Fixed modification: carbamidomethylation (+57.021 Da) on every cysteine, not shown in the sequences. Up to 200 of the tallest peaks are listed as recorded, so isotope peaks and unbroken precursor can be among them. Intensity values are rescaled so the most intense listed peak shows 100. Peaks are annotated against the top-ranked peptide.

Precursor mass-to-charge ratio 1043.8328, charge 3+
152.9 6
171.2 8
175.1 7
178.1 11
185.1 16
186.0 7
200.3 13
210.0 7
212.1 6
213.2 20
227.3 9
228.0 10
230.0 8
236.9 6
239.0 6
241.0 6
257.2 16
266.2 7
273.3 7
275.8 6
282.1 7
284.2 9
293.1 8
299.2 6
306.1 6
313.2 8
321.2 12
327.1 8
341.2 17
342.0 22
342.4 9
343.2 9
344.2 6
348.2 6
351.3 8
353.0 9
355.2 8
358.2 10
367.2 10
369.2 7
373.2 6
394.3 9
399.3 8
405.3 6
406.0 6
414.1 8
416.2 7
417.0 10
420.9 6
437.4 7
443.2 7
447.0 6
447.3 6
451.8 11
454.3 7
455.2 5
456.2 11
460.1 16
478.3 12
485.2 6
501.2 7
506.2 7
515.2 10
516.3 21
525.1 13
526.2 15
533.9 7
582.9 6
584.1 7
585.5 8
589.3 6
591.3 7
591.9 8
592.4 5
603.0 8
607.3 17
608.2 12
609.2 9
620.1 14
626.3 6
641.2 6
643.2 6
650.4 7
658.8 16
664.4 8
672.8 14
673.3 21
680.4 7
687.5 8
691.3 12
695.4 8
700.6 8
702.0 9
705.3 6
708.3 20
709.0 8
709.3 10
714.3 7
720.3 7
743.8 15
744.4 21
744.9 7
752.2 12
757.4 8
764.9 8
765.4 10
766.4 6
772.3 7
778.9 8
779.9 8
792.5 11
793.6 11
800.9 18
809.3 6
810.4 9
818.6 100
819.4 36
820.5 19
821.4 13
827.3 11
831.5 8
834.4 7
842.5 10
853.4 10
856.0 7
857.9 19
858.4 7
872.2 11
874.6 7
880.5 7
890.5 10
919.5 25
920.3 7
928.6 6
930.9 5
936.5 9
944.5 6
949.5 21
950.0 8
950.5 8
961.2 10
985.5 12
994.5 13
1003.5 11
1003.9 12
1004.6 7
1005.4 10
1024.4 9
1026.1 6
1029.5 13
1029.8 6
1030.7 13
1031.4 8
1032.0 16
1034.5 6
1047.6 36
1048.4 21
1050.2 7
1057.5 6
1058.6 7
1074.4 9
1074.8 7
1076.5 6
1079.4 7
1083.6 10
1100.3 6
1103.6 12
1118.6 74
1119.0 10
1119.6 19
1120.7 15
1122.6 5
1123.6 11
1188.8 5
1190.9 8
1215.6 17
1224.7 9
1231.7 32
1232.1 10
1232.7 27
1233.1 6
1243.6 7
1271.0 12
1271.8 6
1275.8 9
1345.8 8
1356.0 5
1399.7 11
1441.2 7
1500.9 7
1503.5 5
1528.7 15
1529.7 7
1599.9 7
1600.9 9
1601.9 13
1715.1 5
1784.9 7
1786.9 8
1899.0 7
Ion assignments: nothing assigned
Best hit: unidentified

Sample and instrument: Digestion protease: trypsin. Fragmentation | HCD. The fragment scans are low resolution (about ±0.5 m/z).